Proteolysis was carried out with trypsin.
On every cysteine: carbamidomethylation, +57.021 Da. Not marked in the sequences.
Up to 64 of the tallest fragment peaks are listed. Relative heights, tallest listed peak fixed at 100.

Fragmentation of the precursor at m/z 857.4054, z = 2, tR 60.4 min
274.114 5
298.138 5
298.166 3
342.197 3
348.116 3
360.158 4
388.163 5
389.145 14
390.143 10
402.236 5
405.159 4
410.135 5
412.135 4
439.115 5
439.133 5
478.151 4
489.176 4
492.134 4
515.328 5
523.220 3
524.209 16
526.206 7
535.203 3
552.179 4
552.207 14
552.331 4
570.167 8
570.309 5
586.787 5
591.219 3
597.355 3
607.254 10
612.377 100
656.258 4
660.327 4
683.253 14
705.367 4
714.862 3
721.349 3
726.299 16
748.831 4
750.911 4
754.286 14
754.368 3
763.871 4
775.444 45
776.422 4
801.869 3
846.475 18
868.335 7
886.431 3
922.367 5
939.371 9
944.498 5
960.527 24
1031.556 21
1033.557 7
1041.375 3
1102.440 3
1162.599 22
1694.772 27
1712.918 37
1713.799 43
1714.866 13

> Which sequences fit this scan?
#1 LCDYMANAYPLLNR: high

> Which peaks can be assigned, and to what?
388.16: internal MANA, 389.15: b3, 410.14: internal DYM, 515.33: y4, 552.21: b4, 570.17: internal CDYM, 612.38: y5, 683.25: b5, 754.29: b6, 775.44: y6, 846.48: y7, 868.34: b7, 939.37: b8, 960.53: y8, 1031.56: y9, 1102.44: b9, 1162.60: y10, 1713.80: p

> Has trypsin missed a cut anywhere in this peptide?
The peptide contains none.